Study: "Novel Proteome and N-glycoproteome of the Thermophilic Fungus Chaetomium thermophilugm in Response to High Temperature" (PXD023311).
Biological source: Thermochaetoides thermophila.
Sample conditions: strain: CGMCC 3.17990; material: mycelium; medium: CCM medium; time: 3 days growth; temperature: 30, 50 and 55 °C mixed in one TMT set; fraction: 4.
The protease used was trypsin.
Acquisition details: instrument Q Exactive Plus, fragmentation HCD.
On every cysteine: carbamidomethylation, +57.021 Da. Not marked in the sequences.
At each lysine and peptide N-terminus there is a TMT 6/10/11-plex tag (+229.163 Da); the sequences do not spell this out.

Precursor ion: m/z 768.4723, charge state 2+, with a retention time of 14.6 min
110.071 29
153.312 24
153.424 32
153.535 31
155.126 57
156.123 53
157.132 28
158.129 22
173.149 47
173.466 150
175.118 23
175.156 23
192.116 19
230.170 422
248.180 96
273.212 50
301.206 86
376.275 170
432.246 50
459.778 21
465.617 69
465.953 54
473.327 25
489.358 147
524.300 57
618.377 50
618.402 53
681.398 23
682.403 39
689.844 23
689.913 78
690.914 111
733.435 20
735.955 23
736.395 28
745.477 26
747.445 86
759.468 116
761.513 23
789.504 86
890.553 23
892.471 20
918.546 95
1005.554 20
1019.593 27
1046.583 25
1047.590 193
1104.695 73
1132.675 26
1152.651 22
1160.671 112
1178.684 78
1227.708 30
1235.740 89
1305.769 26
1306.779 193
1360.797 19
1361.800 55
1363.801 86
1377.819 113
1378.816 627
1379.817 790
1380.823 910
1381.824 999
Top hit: AMKEELK - 99%
PTMs: only the fixed ones
Calculated mass: 1534.9361 Da
Share of listed intensity explained: 28%
Precursor neutral mass: 1534.930 Da
Ions assigned:
230.170: whole tag
1047.590: b5+
376.275: y1+
489.358: y2+
759.468: precursor-H2O++
1160.671: b6+
918.546: b4+
1235.740: y6+
301.206: b1+
747.445: y4+
789.504: b3+
1104.695: y5+
524.300: b5++
618.402: y3+
432.246: b2+
618.377: y6++
273.212: a1+
1019.593: a5+
1132.675: a6+
890.553: a4+
761.513: a3+
459.778: b4++